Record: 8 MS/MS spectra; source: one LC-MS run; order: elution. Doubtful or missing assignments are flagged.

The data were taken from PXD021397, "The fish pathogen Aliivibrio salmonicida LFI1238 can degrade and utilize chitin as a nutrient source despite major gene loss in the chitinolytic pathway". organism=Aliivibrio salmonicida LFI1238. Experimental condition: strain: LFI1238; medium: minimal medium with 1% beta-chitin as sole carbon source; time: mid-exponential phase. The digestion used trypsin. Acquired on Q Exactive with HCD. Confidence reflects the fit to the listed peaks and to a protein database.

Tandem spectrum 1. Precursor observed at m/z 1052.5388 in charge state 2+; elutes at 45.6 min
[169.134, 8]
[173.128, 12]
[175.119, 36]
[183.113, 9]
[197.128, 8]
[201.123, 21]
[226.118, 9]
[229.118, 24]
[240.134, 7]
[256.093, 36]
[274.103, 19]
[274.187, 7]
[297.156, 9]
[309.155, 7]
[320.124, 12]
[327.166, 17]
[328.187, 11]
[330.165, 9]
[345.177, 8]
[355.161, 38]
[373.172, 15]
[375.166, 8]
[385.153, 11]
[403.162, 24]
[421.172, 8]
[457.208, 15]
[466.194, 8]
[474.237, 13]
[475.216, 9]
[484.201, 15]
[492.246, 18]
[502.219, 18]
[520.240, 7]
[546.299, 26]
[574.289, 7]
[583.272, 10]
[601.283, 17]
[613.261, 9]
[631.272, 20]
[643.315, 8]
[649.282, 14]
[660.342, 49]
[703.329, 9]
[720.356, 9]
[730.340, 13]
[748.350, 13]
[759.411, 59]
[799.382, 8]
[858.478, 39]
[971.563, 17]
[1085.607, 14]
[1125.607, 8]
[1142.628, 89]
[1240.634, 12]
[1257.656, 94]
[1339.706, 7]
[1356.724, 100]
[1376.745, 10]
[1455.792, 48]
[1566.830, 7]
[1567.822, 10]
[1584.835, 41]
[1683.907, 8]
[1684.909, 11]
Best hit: FN[+0.9840]GTVEVVDGNLVVNGNTVR
Posterior probability: 98%
Molecular formula: C90H146N26O32
Monoisotopic mass: 2103.0596 Da
Mass error: +1.6 ppm
Bonds covered: 15 of 19
Protein's organism: Aliivibrio salmonicida
Measured neutral mass: 2103.063 Da
Peak identities: y1 +R at 175.119; y2 +V at 274.187; y5 +GNT at 546.299; y6 +N at 660.342; y7 +V at 759.411; y8 +V at 858.478; y9 +L at 971.563; y10 +N at 1085.607; y11 +G at 1142.628; y12 +D at 1257.656; y13 +V at 1356.724; y14 +V at 1455.792; y15 +E at 1584.835; y16 +V at 1683.907; b3 +FN[+0.9840]G at 320.124; b4 +T at 421.172; b5 +V at 520.240; b6 +E at 649.282; b7 +V at 748.350; y6-NH3 at 643.315; y11-NH3 at 1125.607; y12-NH3 at 1240.634; y13-NH3 at 1339.706; y15-H2O at 1566.830; b4-H2O at 403.162; b6-H2O at 631.272; b7-H2O at 730.340; a5 at 492.246; a7 at 720.356; internal TV-CO at 173.128; internal TV-H2O at 183.113; internal TV at 201.123; internal VE at 229.118; internal N[+0.9840]GT-H2O at 256.093; internal N[+0.9840]GT at 274.103; internal VEV at 328.187; internal TVE at 330.165; internal N[+0.9840]GTV at 373.172; y15-H2O M+1 at 1567.822; y16 M+1 at 1684.909

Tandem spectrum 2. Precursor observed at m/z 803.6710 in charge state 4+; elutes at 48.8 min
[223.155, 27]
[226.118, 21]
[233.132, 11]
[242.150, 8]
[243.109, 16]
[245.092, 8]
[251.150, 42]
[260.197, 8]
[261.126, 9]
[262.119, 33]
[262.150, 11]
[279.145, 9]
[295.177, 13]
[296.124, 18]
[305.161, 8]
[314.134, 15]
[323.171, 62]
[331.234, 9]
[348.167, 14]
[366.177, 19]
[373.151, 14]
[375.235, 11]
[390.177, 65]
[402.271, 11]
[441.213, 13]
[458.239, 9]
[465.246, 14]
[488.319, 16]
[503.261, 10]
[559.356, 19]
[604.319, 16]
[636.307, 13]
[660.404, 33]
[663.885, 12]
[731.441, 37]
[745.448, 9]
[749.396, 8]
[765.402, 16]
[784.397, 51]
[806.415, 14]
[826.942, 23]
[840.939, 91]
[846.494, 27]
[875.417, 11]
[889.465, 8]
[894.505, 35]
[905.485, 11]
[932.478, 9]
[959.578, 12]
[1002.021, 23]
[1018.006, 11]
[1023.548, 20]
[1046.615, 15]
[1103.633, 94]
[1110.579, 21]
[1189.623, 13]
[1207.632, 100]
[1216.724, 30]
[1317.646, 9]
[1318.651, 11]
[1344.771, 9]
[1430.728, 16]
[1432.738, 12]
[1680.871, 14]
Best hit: HLDVGGGLGVVYRDELPPQPSEYATALLSR selected as M+2
Posterior probability: 99%
Molecular formula: C143H225N39O45
Monoisotopic mass: 3208.6517 Da
Bonds covered: 20 of 29
Protein's organism: Aliivibrio salmonicida
Measured neutral mass: 3210.655 Da (M+2 peak)
Peak identities: y2 +SR at 262.150; y3 +L at 375.235; y4 +L at 488.319; y5 +A at 559.356; y6 +T at 660.404; y7 +A at 731.441; y8 +Y at 894.505; y9 +E at 1023.548; y10 +S at 1110.579; y11 +P at 1207.632; y11 2+ at 604.319; y13 +PQ at 1432.738; y14 2+ +P at 765.402; b2 +HL at 251.150; b3 +D at 366.177; b4 +V at 465.246; b7 +GGG at 636.307; b8 +L at 749.396; b9 +G at 806.415; b10 +V at 905.485; b15 2+ at 784.397; b16 +L at 1680.871; b16 2+ at 840.939; b17 2+ +P at 889.465; b19 2+ +PQ at 1002.021; y11-H2O at 1189.623; b3-H2O at 348.167; b25-NH3 2+ at 1317.646; a2 at 223.155; internal PQ at 226.118; internal PSE-H2O at 296.124; internal PSE at 314.134; internal PPQ at 323.171

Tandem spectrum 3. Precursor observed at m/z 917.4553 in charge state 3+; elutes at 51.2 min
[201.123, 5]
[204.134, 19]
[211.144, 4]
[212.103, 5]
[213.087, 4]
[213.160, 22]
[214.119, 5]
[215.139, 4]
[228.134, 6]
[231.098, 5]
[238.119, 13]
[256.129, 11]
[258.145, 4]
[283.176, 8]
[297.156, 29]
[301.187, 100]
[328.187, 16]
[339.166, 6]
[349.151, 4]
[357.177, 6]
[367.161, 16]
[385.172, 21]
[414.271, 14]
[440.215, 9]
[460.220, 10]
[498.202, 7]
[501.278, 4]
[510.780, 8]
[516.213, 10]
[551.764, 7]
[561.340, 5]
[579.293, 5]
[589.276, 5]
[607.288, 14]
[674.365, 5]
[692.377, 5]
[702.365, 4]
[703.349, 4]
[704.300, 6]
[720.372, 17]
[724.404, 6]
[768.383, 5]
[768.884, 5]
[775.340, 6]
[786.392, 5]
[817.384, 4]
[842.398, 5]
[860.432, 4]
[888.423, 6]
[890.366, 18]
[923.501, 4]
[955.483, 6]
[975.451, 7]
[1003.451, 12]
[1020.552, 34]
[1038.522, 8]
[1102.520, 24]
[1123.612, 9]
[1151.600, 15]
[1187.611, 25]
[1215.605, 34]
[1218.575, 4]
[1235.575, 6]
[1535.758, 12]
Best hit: LVDAN[+0.9840]GRDIM[+15.9949]IPGTEMPAQYFLPGK
Posterior probability: 90%
Molecular formula: C122H192N30O38S2
Monoisotopic mass: 2749.3455 Da
Mass error: -0.5 ppm
Bonds covered: 14 of 24
Protein's organism: Aliivibrio salmonicida
Measured neutral mass: 2749.344 Da
Peak identities: y2 +GK at 204.134; y3 +P at 301.187; y4 +L at 414.271; y5 +F at 561.340; y6 +Y at 724.404; y8 +AQ at 923.501; y9 +P at 1020.552; y9 2+ at 510.780; y10 +M at 1151.600; y14 at 1535.758; y14 2+ at 768.383; b2 +LV at 213.160; b3 +D at 328.187; b8 at 842.398; b9 +I at 955.483; b10 +M[+15.9949] at 1102.520; b10 2+ at 551.764; b11 +I at 1215.605; y3-H2O at 283.176; b10-CH4SO at 1038.522; a11 at 1187.611; internal IP at 211.144; internal TE-H2O at 213.087; internal TE at 231.098; internal PGT-H2O at 238.119; internal PGT at 256.129; internal PAQ at 297.156; internal PGTE at 385.172; internal PAQY at 460.220; internal PGTEM at 516.213; internal PAQYF at 607.288; internal PAQYFL at 720.372; y14 2+ M+1 at 768.884

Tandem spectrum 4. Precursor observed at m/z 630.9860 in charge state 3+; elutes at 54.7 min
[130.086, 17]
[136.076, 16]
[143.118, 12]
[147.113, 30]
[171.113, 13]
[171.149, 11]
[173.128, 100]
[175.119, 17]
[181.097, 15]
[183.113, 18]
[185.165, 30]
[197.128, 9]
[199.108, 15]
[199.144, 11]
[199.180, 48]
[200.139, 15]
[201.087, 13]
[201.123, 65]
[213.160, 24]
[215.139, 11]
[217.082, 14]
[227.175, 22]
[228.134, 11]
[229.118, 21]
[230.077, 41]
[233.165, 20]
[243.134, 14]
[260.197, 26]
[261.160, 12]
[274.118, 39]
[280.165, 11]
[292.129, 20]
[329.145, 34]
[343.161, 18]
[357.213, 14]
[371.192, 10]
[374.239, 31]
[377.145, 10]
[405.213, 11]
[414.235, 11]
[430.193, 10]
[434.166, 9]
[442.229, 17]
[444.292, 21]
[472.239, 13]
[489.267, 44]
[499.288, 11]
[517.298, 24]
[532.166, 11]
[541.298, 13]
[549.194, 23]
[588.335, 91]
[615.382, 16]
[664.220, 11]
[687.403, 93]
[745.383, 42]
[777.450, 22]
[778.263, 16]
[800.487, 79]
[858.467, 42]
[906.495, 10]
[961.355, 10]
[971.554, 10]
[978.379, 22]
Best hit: SLNDN[+0.9840]GFNDILVVDNLK
Posterior probability: 80%
Competing matches: SLNDNGFN[+0.9840]DILVVDNLK [10%]
Protein's organism: Aliivibrio salmonicida
Measured neutral mass: 1889.936 Da
Peak identities, taking the likeliest candidate: y1 +K at 147.113; y2 +L at 260.197; y3 +N at 374.239; y4 +D at 489.267; y5 +V at 588.335; y6 +V at 687.403; y7 +L at 800.487; b2 +SL at 201.123; b4 +ND at 430.193; b9 at 978.379; y1-NH3 at 130.086; y3-NH3 at 357.213; y4-NH3 at 472.239; b2-H2O at 183.113; b9-NH3 at 961.355; a2 at 173.128; internal VV-CO at 171.149; internal LV-CO at 185.165; internal VV at 199.144; internal IL-CO at 199.180; internal LN-CO at 200.139; internal LV at 213.160; internal IL at 227.175; internal LN at 228.134; internal DI at 229.118; internal ND at 230.077; internal VDN at 329.145; internal LND at 343.161; internal FND at 377.145; internal N[+0.9840]GFN at 434.166; internal VDNL at 442.229

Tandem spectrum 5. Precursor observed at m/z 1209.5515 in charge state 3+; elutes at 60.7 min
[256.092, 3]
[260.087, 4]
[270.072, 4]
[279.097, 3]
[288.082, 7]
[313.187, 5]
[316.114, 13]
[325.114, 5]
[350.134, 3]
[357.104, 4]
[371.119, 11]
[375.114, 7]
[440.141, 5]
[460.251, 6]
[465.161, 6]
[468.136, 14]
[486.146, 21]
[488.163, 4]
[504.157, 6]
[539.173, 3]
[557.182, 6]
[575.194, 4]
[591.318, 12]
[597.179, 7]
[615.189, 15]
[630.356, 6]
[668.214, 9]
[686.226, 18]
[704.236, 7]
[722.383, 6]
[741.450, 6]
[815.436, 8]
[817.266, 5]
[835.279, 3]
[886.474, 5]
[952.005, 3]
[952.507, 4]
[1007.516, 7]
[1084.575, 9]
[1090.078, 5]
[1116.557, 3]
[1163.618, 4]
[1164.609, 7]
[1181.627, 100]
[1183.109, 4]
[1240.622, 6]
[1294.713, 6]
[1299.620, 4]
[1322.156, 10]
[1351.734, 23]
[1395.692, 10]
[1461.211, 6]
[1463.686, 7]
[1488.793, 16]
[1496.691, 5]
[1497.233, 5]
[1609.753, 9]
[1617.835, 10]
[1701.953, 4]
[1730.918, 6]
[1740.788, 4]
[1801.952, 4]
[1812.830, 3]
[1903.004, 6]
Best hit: ESGDDEAMFYDADYITALEHGLPPTAGQGIGIDR selected as M+2
Posterior probability: 99%
Molecular formula: C157H234N40O57S
Monoisotopic mass: 3623.6362 Da
Bonds covered: 20 of 33
Protein's organism: Aliivibrio salmonicida
Measured neutral mass: 3625.633 Da (M+2 peak)
Peak identities: y4 at 460.251; y6 +GI at 630.356; y8 +GQ at 815.436; y9 +A at 886.474; y11 +PT at 1084.575; y12 +P at 1181.627; y12 2+ at 591.318; y13 +L at 1294.713; y14 +G at 1351.734; y15 +H at 1488.793; y16 +E at 1617.835; y17 +L at 1730.918; y18 +A at 1801.952; y19 +T at 1903.004; y19 2+ at 952.005; y21 2+ +YI at 1090.078; y23 2+ +AD at 1183.109; y24 2+ +D at 1240.622; y25 2+ +Y at 1322.156; y26 2+ +F at 1395.692; y27 2+ +M at 1461.211; b5 at 504.157; b7 +EA at 704.236; b8 +M at 835.279; y12-H2O at 1163.618; y12-NH3 at 1164.609; y30-H2O 2+ at 1609.753; b3-H2O at 256.092; b4-H2O at 371.119; b5-H2O at 486.146; b6-H2O at 615.189; b7-H2O at 686.226; b8-H2O at 817.266; p 2+ at 1812.830; internal SGD at 260.087; internal YD at 279.097; internal GDD at 288.082; internal DEA at 316.114; internal YDA at 350.134; internal SGDD at 375.114; internal YDAD at 465.161; y19 2+ M+1 at 952.507

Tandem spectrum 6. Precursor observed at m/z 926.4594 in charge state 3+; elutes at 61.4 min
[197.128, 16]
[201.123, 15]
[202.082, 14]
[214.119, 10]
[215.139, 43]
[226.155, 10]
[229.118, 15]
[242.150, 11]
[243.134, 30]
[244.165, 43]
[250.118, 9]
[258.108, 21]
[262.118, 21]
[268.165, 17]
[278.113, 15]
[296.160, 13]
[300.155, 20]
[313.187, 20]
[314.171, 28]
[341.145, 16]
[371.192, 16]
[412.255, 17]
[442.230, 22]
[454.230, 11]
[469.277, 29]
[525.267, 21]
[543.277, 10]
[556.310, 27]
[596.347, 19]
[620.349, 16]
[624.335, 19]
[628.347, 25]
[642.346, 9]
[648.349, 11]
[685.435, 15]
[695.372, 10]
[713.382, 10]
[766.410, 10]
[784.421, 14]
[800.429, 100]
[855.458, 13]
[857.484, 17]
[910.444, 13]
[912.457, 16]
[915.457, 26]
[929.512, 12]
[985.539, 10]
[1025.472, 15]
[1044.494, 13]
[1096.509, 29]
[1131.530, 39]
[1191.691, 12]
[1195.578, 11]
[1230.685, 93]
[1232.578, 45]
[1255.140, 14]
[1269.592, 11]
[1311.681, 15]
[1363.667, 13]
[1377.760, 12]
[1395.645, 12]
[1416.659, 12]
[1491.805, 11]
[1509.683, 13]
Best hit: AIQETVAAALDIANYTSEDPFSGPAPK selected as M+1
Posterior probability: 98%
Molecular formula: C123H190N30O43
Monoisotopic mass: 2775.3603 Da
Bonds covered: 18 of 26
Protein's organism: Aliivibrio salmonicida
Measured neutral mass: 2776.356 Da (M+1 peak)
Peak identities: y2 +PK at 244.165; y4 +PA at 412.255; y5 +G at 469.277; y6 +S at 556.310; y8 +PF at 800.429; y9 +D at 915.457; y10 +E at 1044.494; y11 +S at 1131.530; y12 +T at 1232.578; y13 +Y at 1395.645; y14 +N at 1509.683; b3 +AIQ at 313.187; b4 +E at 442.230; b5 +T at 543.277; b6 +V at 642.346; b7 +A at 713.382; b8 +A at 784.421; b9 +A at 855.458; y2-H2O at 226.155; b3-NH3 at 296.160; b5-H2O at 525.267; b6-H2O at 624.335; b7-H2O at 695.372; b8-H2O at 766.410; internal TV at 201.123; internal AAA at 214.119; internal LD at 229.118; internal IQ at 242.150; internal NY-CO at 250.118; internal QE at 258.108; internal NY at 278.113; internal ALD at 300.155; internal IQE at 371.192

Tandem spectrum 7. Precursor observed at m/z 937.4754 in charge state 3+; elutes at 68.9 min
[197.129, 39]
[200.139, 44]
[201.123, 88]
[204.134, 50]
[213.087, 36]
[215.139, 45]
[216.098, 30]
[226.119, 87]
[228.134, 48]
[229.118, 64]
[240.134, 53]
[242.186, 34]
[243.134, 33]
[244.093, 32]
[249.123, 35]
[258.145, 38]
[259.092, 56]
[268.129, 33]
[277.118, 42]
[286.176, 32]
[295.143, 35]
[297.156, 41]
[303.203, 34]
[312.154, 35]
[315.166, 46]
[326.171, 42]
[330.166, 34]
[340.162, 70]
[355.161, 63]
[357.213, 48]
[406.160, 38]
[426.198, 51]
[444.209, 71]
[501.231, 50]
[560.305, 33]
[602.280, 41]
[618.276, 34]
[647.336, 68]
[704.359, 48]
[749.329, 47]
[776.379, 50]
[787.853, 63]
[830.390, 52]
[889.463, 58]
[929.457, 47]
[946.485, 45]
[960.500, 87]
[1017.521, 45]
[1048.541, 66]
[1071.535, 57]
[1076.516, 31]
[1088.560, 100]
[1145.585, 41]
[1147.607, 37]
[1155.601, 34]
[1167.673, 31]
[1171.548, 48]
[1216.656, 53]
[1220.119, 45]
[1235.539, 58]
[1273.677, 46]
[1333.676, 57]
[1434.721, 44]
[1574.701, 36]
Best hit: unknown
Measured neutral mass: 2809.404 Da

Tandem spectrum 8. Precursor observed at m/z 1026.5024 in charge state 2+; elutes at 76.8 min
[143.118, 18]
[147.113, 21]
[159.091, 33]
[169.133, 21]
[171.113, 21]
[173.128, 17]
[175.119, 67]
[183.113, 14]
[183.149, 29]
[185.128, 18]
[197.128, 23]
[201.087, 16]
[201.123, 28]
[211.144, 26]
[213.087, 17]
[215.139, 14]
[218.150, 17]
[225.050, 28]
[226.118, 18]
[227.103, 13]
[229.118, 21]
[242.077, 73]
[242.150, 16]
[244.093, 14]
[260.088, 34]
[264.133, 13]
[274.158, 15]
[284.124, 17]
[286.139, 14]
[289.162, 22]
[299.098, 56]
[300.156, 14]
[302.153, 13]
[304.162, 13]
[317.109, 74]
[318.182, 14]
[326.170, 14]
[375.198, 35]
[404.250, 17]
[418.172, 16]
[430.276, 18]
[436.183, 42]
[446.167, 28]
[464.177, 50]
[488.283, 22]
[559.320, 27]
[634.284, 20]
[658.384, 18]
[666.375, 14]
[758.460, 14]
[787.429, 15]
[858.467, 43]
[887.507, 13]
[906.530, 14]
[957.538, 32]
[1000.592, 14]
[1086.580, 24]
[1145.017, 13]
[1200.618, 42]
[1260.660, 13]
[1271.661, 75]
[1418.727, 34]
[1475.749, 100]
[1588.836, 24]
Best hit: [+57.0215]-DSGFLGFANEVAEVALAER
Posterior probability: 70%
Competing matches: none of these [30%]
Measured neutral mass: 2050.990 Da
Peak identities: y1 +R at 175.119; y2 +E at 304.162; y3 +A at 375.198; y4 +L at 488.283; y5 +A at 559.320; y6 +V at 658.384; y7 +E at 787.429; y8 +A at 858.467; y9 +V at 957.538; y10 +E at 1086.580; y11 +N at 1200.618; y12 +A at 1271.661; y13 +F at 1418.727; y14 +G at 1475.749; y15 +L at 1588.836; b2 +[+57.0215]-DS at 260.088; b3 +G at 317.109; b4 +F at 464.177; b6 +LG at 634.284; b2-H2O at 242.077; b3-H2O at 299.098; b4-H2O at 446.167; a4 at 436.183; internal LG-CO at 143.118; internal LG at 171.113; internal AL at 185.128; internal AE at 201.087; internal EV-CO at 201.123; internal EV at 229.118; internal NE at 244.093; internal EVA at 300.156; internal GFL at 318.182